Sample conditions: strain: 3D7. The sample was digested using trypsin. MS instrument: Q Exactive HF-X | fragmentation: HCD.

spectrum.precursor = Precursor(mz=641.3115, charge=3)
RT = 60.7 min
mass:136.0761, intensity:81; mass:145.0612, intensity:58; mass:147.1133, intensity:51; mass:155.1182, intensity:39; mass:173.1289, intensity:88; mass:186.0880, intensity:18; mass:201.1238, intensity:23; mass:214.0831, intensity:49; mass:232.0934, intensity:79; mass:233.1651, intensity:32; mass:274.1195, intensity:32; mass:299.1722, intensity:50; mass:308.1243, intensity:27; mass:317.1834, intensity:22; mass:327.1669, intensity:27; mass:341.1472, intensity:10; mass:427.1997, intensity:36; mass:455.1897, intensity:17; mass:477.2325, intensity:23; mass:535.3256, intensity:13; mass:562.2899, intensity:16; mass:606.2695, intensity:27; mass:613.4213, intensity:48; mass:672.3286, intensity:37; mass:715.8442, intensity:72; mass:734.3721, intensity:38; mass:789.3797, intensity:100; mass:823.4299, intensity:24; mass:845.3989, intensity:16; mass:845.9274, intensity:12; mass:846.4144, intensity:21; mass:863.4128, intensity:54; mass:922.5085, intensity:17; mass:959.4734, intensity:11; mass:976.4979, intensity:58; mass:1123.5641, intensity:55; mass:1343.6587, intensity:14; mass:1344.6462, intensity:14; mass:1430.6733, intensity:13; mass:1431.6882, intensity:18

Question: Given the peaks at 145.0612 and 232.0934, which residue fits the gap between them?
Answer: That is a gap of 87.0322, so it matches serine (S) (residue mass 87.0320).

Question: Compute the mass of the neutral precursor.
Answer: 1920.913 Da, i.e. (m/z − 1.00728) × 3.

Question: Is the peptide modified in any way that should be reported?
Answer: No reportable modification.

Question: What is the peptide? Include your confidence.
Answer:
  SGSIFSGYFLEKENTDK, probability 0.99

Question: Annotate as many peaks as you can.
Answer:
ion	m/z
imm(Y)	136.08
b2	145.06
y1	147.11
int. SI-CO	173.13
int. SI	201.12
b3-H2O	214.08
b3	232.09
int. SGY	308.12
b4-H2O	327.17
y4	477.23
y9²⁺	562.29
y5	606.27
y11²⁺	672.33
y12²⁺	715.84
y6	734.37
y13²⁺	789.38
y7-H2O	845.40
y14²⁺	845.93
y7	863.41
y8-NH3	959.47
y8	976.50
y9	1123.56
y11	1343.66
y12	1430.67
y12 iso1	1431.69